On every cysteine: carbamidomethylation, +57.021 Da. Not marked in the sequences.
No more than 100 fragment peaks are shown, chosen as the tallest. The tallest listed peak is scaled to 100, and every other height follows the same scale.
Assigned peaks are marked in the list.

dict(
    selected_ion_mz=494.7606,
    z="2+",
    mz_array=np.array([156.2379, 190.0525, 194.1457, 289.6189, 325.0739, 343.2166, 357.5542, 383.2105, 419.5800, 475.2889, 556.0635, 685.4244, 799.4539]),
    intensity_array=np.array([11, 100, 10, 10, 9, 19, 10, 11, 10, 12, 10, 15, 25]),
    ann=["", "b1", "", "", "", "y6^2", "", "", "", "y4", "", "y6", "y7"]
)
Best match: [Acetyl]-M[Oxidation]NPITNIK [0.90]
Theoretical neutral mass: 987.5059 Da; Mass error: +0.7 ppm; Bond coverage: 3 of 7; Species: Caenorhabditis elegans; Stretches of unproven order: P3-I4, T5-K8

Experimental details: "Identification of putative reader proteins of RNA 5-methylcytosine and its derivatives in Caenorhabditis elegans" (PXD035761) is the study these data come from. Organism of origin: Caenorhabditis elegans. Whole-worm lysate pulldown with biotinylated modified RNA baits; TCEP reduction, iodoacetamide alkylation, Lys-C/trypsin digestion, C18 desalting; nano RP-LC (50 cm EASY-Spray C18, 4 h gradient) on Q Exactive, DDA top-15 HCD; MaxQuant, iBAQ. Cleaved with trypsin. Acquisition instrument: Q Exactive. Fragment m/z values are singly charged equivalents where a charge could be assigned, and as recorded otherwise.